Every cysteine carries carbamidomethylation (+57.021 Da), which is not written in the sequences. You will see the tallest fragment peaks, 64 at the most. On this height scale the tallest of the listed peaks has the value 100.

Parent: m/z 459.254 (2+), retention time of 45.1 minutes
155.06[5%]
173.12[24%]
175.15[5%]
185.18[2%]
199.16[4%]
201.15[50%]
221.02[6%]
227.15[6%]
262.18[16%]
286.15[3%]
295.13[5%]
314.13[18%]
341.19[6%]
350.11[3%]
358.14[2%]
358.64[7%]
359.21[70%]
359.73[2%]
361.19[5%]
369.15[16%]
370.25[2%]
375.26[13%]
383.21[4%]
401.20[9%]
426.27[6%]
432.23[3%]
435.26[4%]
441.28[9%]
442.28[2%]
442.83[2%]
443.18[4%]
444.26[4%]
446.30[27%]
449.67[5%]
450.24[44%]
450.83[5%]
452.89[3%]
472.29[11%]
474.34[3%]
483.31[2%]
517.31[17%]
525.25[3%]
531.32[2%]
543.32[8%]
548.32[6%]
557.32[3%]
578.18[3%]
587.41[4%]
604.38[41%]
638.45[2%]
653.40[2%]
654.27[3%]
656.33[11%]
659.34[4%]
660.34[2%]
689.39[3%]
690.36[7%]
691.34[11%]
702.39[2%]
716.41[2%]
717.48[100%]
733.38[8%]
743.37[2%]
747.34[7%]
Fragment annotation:
m/z 175.15: y1 +R
m/z 262.18: y2 +S
m/z 375.26: y3 +L
m/z 446.30: y4 +A
m/z 517.31: y5 +A
m/z 604.38: y6 +S
m/z 717.48: y7 +L
m/z 359.21: y7^2
m/z 201.15: b2 +AE
m/z 314.13: b3 +L
m/z 401.20: b4 +S
m/z 472.29: b5 +A
m/z 543.32: b6 +A
m/z 656.33: b7 +L
m/z 743.37: b8 +S
m/z 383.21: b4-H2O
m/z 525.25: b6-H2O
m/z 638.45: b7-H2O
m/z 173.12: a2
m/z 286.15: a3
m/z 450.24: p-H2O^2
Best match: AELSAALSR, probability 99%
Chemical formula: C38H68N12O14
Calculated mass: 916.4978 Da
Cleavages seen: 7 of 8
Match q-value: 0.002
Protein: EF-hand domain-containing protein (AB1Y20_011141, A0AB34IL00)
Residues: 294-302
Protein's organism: Prymnesium parvum
Precursor neutral mass: 916.493 Da
Order taken from the database: A1-E2

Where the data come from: Source species: Prymnesium parvum. Bottom-up label-free proteomics of the haptophyte alga Prymnesium parvum strain 12B1, aimed at finding tryptic peptides that confirm expression of the putative giant PKZILLA polyketide synthase proteins. One cell pellet was digested and injected three times as technical replicates. Sample details: strain: 12B1; material: lyophilized cell pellet; extract: tryptic peptides (urea/SDS lysate). For digestion, trypsin was used. Precursors were fragmented using CID; instrument: Orbitrap Fusion. Expect fragment mass errors of up to 0.5 m/z.